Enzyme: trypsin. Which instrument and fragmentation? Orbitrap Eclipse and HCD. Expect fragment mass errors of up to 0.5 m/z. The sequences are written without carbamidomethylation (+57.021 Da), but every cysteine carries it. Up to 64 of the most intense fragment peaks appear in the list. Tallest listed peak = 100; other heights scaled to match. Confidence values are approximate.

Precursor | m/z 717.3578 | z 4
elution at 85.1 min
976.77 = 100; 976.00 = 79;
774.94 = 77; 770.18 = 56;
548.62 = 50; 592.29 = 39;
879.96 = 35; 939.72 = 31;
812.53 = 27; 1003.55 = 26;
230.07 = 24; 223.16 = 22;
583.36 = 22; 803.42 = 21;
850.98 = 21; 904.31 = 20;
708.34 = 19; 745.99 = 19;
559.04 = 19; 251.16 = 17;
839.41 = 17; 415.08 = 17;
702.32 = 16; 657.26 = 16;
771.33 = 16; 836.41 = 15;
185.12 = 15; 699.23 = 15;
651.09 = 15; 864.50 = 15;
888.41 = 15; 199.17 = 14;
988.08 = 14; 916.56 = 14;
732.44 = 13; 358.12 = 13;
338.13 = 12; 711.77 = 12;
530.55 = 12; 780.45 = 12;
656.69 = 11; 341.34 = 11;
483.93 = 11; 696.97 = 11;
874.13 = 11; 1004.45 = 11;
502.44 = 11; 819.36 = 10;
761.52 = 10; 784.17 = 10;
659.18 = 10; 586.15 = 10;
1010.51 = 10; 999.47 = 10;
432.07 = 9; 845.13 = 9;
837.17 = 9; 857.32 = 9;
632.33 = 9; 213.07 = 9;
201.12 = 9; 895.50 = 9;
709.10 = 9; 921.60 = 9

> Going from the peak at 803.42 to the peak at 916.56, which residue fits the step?
Gap 113.14: leucine or isoleucine (L/I), residue mass 113.08.

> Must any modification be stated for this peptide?
No modification to report.

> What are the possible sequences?
DNSDLSMESIHVPEPVISIAMRPSNK (99%)

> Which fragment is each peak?
mz,ion
732.44,y6
803.42,y7
916.56,y8
1003.55,y9
502.44,y9++
559.04,y10++
770.18,y14++
592.29,y16+++
988.08,y18++
774.94,y21+++
879.96,y24+++
230.07,b2
432.07,b4
632.33,b6
976.00,b18++
583.36,y5-H2O
213.07,b2-NH3
415.08,b4-NH3
1004.45,y9 M+1